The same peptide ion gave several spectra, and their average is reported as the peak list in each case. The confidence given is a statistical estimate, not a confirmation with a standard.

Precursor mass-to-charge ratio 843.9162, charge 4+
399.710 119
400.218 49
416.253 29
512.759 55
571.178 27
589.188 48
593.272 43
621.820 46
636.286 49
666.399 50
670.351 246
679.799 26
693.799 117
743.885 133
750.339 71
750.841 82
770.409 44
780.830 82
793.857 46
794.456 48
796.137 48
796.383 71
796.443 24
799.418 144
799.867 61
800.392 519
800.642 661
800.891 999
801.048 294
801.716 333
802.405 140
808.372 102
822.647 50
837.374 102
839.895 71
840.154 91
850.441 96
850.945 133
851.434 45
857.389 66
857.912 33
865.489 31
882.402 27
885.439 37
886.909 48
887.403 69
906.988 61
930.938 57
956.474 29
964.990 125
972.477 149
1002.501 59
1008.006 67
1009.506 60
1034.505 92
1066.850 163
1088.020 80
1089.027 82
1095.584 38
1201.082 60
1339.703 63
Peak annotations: 416.253 y3, 666.399 y5, 794.456 y6, 865.489 y7, 1095.584 y9, 621.820 y10++, 1339.703 y11, 670.351 y11++, 743.885 y12++, 800.891 y13++, 850.441 y14++, 906.988 y15++, 1008.006 y17++, 1088.020 y18++, 1201.082 y20++, 801.048 y20+++, 1034.505 y26+++, 800.392 y27++++, 972.477 b9, 679.799 b12++, 780.830 b14++, 837.374 b15++, 886.909 b16++, 1066.850 b28+++, 589.188 int PEC(+57.02)SD, 800.642 y27++++ iso1, 850.945 y14++ iso1, 851.434 y14++ iso2, 887.403 b16++ iso1
Matches:
1) SSPPQQHPIPEC(+57.02)SDLVNFPFTEAQHLQLR (99%)
Modified residues: carbamidomethylation on C12; Calculated monoisotopic mass: 3371.6357 Da; Matched intensity: 65%; Bonds covered: 17 of 28

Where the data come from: The sample material stems from Zea mays. Frag. method: CID.